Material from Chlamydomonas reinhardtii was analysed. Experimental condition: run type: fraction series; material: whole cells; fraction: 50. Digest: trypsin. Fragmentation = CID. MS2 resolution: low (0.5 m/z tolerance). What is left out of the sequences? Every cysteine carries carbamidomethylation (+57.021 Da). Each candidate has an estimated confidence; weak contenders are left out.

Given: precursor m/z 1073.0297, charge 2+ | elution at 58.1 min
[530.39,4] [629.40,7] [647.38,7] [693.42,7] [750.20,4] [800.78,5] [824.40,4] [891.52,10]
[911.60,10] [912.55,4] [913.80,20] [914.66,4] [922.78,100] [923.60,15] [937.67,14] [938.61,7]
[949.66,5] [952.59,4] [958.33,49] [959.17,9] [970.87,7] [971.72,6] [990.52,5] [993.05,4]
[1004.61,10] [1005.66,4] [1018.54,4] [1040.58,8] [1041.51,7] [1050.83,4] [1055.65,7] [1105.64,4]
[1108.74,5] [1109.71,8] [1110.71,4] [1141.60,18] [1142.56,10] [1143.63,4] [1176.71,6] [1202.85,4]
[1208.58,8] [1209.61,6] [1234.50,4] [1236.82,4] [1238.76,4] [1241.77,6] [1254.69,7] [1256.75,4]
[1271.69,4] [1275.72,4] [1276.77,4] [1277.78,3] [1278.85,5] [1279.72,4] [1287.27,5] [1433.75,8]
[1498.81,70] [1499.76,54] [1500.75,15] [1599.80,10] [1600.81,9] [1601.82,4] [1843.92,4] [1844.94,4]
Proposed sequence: VMAPFTPFLTESMYQNLR (confident)
Mods: none; Precursor error: +0.6 ppm; Matched intensity: 66%; Cleavages seen: 11 of 17; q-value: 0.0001; Residues whose order the peaks leave open: V1-M2, P4-F5, P7-F8, Q15-R18
Peak annotations: 530.39 [y4] | 629.40 [b6-H2O] | 647.38 [b6] | 693.42 [y5] | 824.40 [y6] | 891.52 [b8] | 911.60 [y7] | 912.55 [y7 isotope] | 913.80 [y15-H2O++] | 922.78 [y15++] | 958.33 [y16++] | 1004.61 [b9] | 1005.66 [b9 isotope] | 1040.58 [y8] | 1105.64 [b10] | 1141.60 [y9] | 1142.56 [y9 isotope] | 1236.82 [y10-H2O] | 1254.69 [y10] | 1498.81 [y12] | 1499.76 [y12 isotope] | 1599.80 [y13] | 1600.81 [y13 isotope] | 1843.92 [y15] | 1844.94 [y15 isotope]